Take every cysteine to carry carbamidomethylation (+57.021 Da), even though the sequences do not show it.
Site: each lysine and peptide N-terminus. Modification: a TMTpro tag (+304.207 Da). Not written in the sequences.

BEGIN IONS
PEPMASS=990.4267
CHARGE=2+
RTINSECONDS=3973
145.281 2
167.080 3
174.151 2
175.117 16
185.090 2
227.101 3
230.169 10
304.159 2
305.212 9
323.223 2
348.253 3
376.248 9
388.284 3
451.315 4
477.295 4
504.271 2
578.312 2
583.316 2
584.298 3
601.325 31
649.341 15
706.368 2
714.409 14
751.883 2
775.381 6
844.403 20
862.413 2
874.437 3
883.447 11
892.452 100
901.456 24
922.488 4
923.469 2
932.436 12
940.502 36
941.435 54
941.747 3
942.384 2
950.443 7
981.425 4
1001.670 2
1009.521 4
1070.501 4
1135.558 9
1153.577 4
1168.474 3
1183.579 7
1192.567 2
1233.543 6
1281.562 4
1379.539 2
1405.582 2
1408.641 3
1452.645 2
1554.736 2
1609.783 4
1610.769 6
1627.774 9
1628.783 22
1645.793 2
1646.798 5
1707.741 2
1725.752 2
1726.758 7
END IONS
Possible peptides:
- ATGDGS(+79.97)S(+79.97)PELPSLER 99%
Mods: phosphorylation on S6 and phosphorylation on S7 | Molecular formula: C70[13C]7H129N19[15N]2O35P2 | Cleavages seen: 10 of 14 | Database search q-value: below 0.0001 | Order not shown by the fragments: G3-D4, P8-E9, S12-L13
Peak identities:
167.080 → int(PS-H2O)
175.117 → y1
185.090 → int(PS)
227.101 → int(PE)
304.159 → y2
305.212 → whole tag
348.253 → a1
376.248 → b1
477.295 → b2
504.271 → y4
583.316 → y5-H2O
584.298 → y5-NH3
601.325 → y5
649.341 → b4
706.368 → b5
714.409 → y6
775.381 → b6-H3PO4
922.488 → y8-H2O
923.469 → y8-NH3
940.502 → y8
941.435 → precursor-H3PO4++
942.384 → b7-H3PO4
981.425 → precursor-H2O++
1009.521 → y9-H3PO4
1168.474 → b9-H3PO4
1233.543 → y11-H3PO4
1281.562 → b10-H3PO4
1379.539 → b10
1405.582 → y13-H3PO4

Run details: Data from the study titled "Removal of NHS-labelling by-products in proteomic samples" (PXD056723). Species in the dataset: Homo sapiens and Bos taurus. Experimental condition: strain: Expi293; material: cell line tryptic peptides; treatment: pooled quench conditions; extract: phosphopeptide enriched (Zr IMAC); pooled channels: Tris, hydroxylamine, methylamine quench. The digest was prepared with trypsin. Spectra were acquired by HCD fragmentation; the instrument was Orbitrap Ascend.